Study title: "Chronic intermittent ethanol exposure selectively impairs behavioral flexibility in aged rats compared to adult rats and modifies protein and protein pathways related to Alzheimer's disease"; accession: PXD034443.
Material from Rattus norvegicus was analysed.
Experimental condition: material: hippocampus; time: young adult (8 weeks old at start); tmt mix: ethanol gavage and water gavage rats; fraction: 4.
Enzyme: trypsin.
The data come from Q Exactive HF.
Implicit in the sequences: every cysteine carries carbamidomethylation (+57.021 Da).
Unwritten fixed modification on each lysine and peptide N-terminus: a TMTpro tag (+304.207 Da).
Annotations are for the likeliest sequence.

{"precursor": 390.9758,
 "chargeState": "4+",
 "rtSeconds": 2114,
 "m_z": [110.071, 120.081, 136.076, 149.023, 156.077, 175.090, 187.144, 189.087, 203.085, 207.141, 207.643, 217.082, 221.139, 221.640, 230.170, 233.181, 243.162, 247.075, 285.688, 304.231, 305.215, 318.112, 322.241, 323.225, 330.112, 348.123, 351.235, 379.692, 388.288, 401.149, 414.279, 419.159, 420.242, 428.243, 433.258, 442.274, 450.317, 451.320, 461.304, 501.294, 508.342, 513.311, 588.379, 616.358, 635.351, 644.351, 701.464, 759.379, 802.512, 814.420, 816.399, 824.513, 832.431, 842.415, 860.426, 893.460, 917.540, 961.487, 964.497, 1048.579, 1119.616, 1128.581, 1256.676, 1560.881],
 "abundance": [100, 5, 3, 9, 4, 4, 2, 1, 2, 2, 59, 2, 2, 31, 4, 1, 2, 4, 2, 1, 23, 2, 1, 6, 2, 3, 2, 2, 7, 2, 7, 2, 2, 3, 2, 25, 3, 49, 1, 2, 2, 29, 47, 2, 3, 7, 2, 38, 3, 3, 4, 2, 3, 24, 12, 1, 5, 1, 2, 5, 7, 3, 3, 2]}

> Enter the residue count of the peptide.
Length: 8 residues.

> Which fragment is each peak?
imm H at 110.071 | int AM-CO at 175.090 | int DT-CO at 189.087 | int AM at 203.085 | int DT at 217.082 | b1++ at 221.640 | int MD at 247.075 | tag ion at 305.215 | int AMD at 318.112 | int MDT-H2O at 330.112 | int MDT at 348.123 | y3++ at 351.235 | a1 at 414.279 | int AMDT at 419.159 | b1 at 442.274 | y1 at 451.320 | b2 at 513.311 | y2 at 588.379 | a3 at 616.358 | b3 at 644.351 | y3 at 701.464 | b4 at 759.379 | y4 at 802.512 | a5 at 832.431 | b5-H2O at 842.415 | b5 at 860.426 | y5 at 917.540 | y6 at 1048.579 | y7 at 1119.616 | prec at 1560.881

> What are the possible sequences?
HAMDTLHK, 99%

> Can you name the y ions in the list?
y1, y2, y3, y4, y5, y6 and y7.

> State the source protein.
Metastasis-associated protein MTA1 (Mta1, Q62599), residues 253 to 260.